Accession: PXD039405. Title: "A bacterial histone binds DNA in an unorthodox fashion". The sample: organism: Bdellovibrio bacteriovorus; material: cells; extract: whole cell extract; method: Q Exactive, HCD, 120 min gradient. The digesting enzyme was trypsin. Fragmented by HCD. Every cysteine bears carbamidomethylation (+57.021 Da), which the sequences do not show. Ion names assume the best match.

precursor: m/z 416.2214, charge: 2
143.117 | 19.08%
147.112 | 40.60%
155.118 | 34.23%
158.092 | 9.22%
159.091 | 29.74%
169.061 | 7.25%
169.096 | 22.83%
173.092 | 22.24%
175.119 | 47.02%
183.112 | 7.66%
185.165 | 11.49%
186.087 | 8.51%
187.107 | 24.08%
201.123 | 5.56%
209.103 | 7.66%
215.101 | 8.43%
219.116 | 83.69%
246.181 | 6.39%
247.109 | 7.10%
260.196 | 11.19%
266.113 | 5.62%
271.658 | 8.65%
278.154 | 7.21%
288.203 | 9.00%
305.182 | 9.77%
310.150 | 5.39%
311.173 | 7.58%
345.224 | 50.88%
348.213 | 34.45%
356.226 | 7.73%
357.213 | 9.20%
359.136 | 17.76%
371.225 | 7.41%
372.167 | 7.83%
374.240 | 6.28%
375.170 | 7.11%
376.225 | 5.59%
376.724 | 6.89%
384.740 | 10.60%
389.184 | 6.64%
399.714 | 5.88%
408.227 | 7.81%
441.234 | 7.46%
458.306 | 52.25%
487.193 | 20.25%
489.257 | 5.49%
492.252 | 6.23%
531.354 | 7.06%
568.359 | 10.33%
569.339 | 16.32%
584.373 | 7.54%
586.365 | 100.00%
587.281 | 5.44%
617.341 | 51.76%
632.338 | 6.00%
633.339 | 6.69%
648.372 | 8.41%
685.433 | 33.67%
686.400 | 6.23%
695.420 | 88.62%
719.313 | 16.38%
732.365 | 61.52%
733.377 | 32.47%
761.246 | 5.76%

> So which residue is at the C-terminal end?
Lysine [K].

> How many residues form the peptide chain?
Residue count: 7.

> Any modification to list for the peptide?
No, nothing to report.

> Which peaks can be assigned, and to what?
147.112: y1 +K; 246.181: y2 +V; 374.240: y3 +Q; 617.341: y5 +GW; 732.365: y6 +D; 215.101: b2 +VD; 356.226: y3-H2O; 357.213: y3-NH3; 187.107: a2; 159.091: immonium W

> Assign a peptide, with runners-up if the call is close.
VDGWQVK
Est. probability: 95%

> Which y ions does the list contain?
y1, y2, y3, y5 and y6.

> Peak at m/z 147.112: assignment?
m/z 147.112 is identified as y1, representing the last residue (K), charge 1+.

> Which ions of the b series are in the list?
b2.